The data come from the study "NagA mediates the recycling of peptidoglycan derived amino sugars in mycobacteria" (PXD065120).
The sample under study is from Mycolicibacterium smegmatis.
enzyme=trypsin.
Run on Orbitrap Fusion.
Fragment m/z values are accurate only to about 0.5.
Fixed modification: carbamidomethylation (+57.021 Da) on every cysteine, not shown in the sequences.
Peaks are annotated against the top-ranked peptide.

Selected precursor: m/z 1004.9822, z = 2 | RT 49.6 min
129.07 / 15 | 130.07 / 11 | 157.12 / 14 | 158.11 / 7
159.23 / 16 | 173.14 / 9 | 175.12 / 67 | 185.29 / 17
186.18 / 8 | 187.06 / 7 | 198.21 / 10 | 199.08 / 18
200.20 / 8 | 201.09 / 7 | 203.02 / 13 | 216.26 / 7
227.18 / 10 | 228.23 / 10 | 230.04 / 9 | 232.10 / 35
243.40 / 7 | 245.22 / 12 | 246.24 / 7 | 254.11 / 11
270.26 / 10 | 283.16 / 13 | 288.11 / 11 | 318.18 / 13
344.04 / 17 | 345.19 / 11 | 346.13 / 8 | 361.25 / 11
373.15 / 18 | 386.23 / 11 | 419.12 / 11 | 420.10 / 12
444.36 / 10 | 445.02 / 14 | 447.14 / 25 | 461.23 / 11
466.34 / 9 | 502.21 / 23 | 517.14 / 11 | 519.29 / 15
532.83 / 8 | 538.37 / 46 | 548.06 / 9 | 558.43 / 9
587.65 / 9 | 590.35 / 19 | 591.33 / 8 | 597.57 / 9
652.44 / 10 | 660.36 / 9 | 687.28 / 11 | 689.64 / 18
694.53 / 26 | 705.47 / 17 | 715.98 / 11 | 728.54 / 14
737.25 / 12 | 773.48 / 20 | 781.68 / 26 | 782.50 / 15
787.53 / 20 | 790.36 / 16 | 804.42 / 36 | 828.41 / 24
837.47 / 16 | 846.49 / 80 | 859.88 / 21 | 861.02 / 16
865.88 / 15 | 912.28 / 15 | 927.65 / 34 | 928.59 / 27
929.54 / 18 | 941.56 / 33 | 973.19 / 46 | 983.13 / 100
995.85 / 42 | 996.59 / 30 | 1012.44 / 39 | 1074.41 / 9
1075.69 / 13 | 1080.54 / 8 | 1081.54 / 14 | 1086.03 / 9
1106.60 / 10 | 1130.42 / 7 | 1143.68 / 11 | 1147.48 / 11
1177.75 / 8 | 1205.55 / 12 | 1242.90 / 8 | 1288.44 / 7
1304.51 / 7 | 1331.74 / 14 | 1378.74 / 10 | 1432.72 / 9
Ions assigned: 361.25 [y2 +WR], 519.29 [y4 +GT], 705.47 [y6 +SV], 804.42 [y7 +V], 1075.69 [y9 +RD], 538.37 [y9²⁺], 846.49 [y15²⁺], 203.02 [b2 +TT], 318.18 [b3 +D], 447.14 [b4 +E], 1205.55 [b11], 1304.51 [b12 +V], 157.12 [y1-H2O], 502.21 [y4-NH3], 419.12 [a4], 175.12 [y1 or a2], 995.85 [parent-H2O²⁺], 159.23 [imm W]
Top hit: TTDEITGTDRDVSVGTWR
Probability: 0.99
Other candidates: none
Mods: none
Molecular formula: C83H133N25O33
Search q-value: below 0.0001
Source protein: L-ectoine synthase (ectC, A0QZ51)
Organism: Mycolicibacterium smegmatis
Neutral mass: 2007.950 Da
Order not fixed by the main ion series: I5-D9, R10-D11, S13-V14, G15-T16, W17-R18